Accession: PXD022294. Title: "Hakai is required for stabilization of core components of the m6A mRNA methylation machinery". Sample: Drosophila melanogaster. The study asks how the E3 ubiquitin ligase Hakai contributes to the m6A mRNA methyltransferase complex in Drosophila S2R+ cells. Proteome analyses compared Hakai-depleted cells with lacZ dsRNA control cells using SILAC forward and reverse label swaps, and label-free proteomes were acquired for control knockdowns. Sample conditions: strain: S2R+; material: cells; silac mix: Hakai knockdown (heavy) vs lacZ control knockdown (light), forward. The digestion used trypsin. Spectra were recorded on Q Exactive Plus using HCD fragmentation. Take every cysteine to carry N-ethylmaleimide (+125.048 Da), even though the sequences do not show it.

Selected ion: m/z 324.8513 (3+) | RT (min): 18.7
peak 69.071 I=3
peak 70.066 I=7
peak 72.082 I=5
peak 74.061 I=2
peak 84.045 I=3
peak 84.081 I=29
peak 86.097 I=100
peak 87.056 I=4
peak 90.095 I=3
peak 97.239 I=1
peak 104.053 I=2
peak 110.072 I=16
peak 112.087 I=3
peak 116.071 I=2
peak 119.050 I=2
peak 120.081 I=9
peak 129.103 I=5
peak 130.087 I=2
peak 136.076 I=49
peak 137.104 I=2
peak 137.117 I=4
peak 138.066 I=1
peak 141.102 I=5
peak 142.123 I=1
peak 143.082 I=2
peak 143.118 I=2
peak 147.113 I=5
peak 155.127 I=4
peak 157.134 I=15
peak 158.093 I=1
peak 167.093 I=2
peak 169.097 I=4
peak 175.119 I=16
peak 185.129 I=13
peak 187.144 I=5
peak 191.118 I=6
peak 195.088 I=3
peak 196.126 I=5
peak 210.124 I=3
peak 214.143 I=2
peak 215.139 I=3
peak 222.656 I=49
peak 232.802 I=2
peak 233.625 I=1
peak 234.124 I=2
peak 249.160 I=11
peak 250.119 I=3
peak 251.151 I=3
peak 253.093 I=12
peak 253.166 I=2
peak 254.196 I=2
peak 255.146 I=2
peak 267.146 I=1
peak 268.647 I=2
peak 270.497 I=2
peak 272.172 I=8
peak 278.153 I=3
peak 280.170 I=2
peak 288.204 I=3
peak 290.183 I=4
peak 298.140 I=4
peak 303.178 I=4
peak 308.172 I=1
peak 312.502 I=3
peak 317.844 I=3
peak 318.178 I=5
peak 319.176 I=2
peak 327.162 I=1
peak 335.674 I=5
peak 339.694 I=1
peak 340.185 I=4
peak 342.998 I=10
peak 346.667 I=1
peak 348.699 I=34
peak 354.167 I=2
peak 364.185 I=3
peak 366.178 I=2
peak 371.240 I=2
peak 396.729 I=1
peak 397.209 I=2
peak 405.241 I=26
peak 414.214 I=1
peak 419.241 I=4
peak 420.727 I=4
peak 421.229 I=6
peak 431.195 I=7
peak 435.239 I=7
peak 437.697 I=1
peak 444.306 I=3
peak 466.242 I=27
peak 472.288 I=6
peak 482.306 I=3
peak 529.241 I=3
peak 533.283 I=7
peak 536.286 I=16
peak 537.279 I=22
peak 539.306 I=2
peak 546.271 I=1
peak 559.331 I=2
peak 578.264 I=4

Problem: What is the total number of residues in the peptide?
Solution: 7 residues long.

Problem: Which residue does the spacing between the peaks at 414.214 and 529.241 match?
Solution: Taking the difference yields 115.027, in agreement with aspartate (D), residue mass 115.027.

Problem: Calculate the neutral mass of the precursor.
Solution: The value is 971.532 Da, the product of (m/z − 1.00728) and 3.

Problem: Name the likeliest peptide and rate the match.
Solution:
1) YLHDIRR | fairly high, 95%

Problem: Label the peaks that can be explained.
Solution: 86.10 [immonium L/I], 110.07 [immonium H], 112.09 [immonium R-NH3], 136.08 [immonium Y], 158.09 [y1-NH3], 175.12 [y1], 214.14 [y3-NH3²⁺], 222.66 [y3²⁺], 232.80 [y5³⁺], 249.16 [a2], 251.15 [int(LH)], 253.09 [int(HD)], 270.50 [y6³⁺], 280.17 [y4²⁺], 319.18 [precursor-NH3³⁺], 339.69 [y5-H2O²⁺], 340.19 [y5-NH3²⁺], 348.70 [y5²⁺], 366.18 [int(LHD)], 396.73 [y6-NH3²⁺], 405.24 [y6²⁺], 414.21 [b3], 444.31 [y3], 529.24 [b4], 559.33 [y4]